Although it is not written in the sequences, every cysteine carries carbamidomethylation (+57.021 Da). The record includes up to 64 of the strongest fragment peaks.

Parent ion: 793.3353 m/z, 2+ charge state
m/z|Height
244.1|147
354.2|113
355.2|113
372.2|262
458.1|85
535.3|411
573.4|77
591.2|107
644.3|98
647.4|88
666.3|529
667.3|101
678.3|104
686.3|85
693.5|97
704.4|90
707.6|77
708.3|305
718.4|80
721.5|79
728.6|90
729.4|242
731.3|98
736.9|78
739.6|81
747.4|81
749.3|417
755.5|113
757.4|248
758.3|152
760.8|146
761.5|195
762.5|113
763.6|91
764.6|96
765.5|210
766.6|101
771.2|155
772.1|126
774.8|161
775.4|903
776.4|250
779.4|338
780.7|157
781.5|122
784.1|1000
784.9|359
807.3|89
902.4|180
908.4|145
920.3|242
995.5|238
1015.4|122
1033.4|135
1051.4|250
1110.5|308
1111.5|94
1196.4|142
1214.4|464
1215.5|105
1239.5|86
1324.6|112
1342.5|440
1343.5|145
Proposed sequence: GSDSEDSELMYQPK - 0.99
Mods: none
Theoretical neutral mass: 1584.6614 Da
Error: -3.4 ppm
Backbone bonds with an ion: 10 of 13
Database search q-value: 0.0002
Precursor neutral mass: 1584.656 Da
Specificity: one end was not made by the enzyme
Residues whose order the peaks leave open: G1-S2, D3-S4, P13-K14
Peak identities: y2 244.1, y3-H2O 354.2, y3-NH3 355.2, y3 372.2, b5-H2O 458.1, y4 535.3, b6-H2O 573.4, b6 591.2, y5 666.3, y5 isotope 667.3, b7 678.3, y12(2+) 721.5, y6-H2O 761.5, y6-H2O isotope 762.5, y6 779.4, p-H2O(2+) 784.1, b8 807.3, b9-H2O 902.4, y7 908.4, b9 920.3, y8 995.5, b10-H2O 1033.4, b10 1051.4, y9 1110.5, y9 isotope 1111.5, b11-H2O 1196.4, b11 1214.4, b11 isotope 1215.5, y10 1239.5, b12-H2O 1324.6, b12 1342.5, b12 isotope 1343.5

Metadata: Conditions of this sample: run type: standard; material: synthetic tryptic peptide pool. Spectra were recorded on Orbitrap Fusion ETD using CID fragmentation. Fragment masses are of low resolution, good to about 0.5 m/z. These are synthetic peptides, not a digest.